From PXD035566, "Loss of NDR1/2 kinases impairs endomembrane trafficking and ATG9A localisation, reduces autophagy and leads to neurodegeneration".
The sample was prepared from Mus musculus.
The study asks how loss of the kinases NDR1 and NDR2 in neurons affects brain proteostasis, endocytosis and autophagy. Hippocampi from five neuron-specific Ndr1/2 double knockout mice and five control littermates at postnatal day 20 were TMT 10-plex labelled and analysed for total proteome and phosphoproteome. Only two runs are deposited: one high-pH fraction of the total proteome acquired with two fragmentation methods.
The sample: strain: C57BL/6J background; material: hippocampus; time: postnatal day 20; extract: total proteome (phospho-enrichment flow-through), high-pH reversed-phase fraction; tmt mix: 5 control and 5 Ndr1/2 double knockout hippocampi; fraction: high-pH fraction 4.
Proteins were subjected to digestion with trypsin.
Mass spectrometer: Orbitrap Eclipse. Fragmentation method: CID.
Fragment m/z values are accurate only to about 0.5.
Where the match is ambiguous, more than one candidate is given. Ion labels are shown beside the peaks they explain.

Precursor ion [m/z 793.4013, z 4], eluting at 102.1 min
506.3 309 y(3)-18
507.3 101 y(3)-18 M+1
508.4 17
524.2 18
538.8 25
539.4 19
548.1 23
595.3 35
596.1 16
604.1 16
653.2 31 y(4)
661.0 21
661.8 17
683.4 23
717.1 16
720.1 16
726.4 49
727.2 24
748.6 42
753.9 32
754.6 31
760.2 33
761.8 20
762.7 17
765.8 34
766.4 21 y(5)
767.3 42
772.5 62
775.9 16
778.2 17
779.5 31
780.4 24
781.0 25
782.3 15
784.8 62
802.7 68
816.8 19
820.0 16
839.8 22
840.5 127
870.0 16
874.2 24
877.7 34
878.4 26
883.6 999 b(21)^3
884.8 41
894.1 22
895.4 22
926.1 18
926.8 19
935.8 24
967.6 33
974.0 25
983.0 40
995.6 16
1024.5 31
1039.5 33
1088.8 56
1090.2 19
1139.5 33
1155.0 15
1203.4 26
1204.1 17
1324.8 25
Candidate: [+229.1629]-HPNGTQETILLNHTFNETQIEW[+15.9949]FR
Certainty: 0.70
Could also be: none of these, probability 0.30